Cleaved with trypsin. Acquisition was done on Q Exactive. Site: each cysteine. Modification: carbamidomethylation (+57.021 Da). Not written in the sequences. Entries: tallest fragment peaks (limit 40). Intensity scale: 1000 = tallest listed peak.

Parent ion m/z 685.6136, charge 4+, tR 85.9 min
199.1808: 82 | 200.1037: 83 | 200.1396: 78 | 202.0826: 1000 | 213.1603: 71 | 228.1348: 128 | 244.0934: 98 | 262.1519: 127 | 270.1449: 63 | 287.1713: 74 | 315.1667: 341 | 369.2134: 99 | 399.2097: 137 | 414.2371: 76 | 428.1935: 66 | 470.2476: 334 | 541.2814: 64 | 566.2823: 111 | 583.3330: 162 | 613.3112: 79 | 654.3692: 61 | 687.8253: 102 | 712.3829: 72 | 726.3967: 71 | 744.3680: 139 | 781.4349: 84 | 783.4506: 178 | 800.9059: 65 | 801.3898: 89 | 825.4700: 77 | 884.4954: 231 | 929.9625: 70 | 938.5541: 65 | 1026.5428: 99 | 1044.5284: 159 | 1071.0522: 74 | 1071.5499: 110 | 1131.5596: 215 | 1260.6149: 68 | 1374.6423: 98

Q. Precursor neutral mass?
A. Mass (neutral) 2738.425 Da, computed as (m/z − 1.00728) × 4.

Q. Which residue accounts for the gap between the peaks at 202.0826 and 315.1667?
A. The step is 113.0841; leucine or isoleucine (L/I) has residue mass 113.0841 and matches it.

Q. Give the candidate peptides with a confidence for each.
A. SNIVGKPMAQLLLNESCTVTIAHSR [very high, 99%]

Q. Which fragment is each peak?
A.
internal AQ	200.10
internal NI-CO	200.14
b2	202.08
internal IV	213.16
internal NI	228.13
internal NE	244.09
y2	262.15
a3	287.17
b3	315.17
y3	399.21
b4	414.24
internal PMAQ	428.19
y4	470.25
internal PMAQL	541.28
y10++	566.28
y5	583.33
internal PMAQLL	654.37
y12++	687.83
y13++	744.37
y7	783.45
y14++	800.91
y8	884.50
b10	1026.54
y9	1044.53
y19++	1071.05
y19++ iso1	1071.55
y10	1131.56
y11	1260.61
y12	1374.64

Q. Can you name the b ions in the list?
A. b2, b3, b4 and b10.

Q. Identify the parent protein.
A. Bifunctional protein FolD 2 (folD2, A1BBS1), residues 172 to 196 (not unique: other genes encoding it, 1).

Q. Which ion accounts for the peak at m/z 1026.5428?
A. m/z 1026.5428 is assigned as b10, that is, the first 10 residues (SNIVGKPMAQ), charge 1+.

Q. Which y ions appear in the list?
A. y2, y3, y4, y5, y7, y8, y9, y10, y11, y12, y13, y14 and y19.